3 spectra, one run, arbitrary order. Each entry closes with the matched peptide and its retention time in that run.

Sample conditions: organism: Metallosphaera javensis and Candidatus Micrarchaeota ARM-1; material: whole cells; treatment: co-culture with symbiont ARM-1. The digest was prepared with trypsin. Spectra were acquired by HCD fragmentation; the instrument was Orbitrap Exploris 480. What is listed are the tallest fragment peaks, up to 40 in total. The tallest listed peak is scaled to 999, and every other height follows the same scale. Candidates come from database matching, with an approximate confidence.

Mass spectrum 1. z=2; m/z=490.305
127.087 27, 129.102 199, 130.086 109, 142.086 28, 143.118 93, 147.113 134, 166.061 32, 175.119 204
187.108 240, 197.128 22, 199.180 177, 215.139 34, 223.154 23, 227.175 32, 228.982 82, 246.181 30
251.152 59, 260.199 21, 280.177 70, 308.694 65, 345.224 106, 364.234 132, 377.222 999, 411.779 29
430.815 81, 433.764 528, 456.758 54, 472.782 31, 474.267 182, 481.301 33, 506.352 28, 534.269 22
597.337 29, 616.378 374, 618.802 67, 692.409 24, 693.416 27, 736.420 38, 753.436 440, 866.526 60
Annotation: 175.119 y1, 199.180 a2, 223.154 internal-LH-CO, 227.175 b2, 251.152 internal-LH, 280.177 internal-HK[+14.0157], 308.694 y5++, 345.224 y3, 364.234 b3, 377.222 y6++, 433.764 y7++, 474.267 y4, 481.301 precursor-H2O++, 616.378 y5, 692.409 b6, 753.436 y6, 866.526 y7
Rank 1: ILHK[+14.0157]EGIR (90%)
tR = 17.1 min

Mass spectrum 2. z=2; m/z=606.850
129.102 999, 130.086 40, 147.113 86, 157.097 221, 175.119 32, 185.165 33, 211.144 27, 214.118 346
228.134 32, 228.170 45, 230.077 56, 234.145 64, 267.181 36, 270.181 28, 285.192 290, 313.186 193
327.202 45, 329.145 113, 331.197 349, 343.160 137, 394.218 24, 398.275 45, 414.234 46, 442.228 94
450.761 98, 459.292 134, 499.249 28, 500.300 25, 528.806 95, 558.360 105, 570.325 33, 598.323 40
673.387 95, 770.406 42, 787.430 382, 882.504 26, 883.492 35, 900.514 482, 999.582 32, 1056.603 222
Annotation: 129.102 a2, 130.086 y1-NH3, 147.113 y1, 157.097 b2, 214.118 b3, 228.134 internal-IN, 228.170 internal-VK, 230.077 internal-ND, 234.145 y2, 270.181 internal-GVI, 285.192 a4, 313.186 b4, 327.202 internal-VIN, 329.145 internal-NDV, 331.197 y3, 343.160 internal-IND, 394.218 y7++, 442.228 internal-VIND, 450.761 y8++, 459.292 y4, 528.806 y10++, 558.360 y5, 673.387 y6, 770.406 y7-NH3, 787.430 y7, 882.504 b9, 883.492 y8-NH3, 900.514 y8, 999.582 y9, 1056.603 y10
Rank 1: GVGVINDVKPSK (99%)
tR = 32.5 min

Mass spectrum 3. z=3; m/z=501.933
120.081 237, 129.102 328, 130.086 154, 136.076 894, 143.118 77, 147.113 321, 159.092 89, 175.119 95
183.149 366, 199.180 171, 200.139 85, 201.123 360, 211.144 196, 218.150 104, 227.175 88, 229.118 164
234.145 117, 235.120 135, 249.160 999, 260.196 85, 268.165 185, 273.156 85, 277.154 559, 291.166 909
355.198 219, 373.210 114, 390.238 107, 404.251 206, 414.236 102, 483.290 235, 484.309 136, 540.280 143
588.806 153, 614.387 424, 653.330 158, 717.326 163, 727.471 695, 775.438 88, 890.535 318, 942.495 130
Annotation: 120.081 immonium F, 129.102 y1-H2O, 130.086 y1-NH3, 136.076 immonium Y, 147.113 y1, 200.139 y2-H2O, 201.123 a2, 218.150 y2, 229.118 b2, 414.236 y7++, 540.280 y9++, 588.806 y10++, 942.495 y8
Rank 1: VEVPHN[+0.9840]FYSIVAK (95%)
tR = 57.8 min